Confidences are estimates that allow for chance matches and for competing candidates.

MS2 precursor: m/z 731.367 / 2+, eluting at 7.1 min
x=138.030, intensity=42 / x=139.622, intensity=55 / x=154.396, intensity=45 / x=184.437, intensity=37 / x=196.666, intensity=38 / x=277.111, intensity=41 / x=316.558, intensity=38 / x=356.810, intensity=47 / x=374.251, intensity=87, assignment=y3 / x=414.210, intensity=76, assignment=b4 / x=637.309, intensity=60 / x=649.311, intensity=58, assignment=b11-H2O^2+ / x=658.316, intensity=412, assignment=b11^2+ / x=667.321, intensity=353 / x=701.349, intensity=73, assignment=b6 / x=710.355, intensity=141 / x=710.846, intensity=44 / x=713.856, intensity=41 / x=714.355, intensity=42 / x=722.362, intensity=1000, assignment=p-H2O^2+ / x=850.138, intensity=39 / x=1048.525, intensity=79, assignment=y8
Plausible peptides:
- ARADRMEEEARK, 90%
Modified residues: none
Molecular formula: C57H100N22O21S
Matched intensity: 63%
Backbone bonds with an ion: 4 of 11
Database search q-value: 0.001
Protein: Global transcriptional regulator CodY (codY, A0A1M6EYE4)
Measured neutral mass: 1460.719 Da

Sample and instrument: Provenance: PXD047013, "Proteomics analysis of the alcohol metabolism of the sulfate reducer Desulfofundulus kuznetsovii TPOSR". The sample was taken from Desulfofundulus sp. TPOSR. Protein cleavage by trypsin. Mass spectrometer: Orbitrap Exploris 480. Fragmentation method: HCD.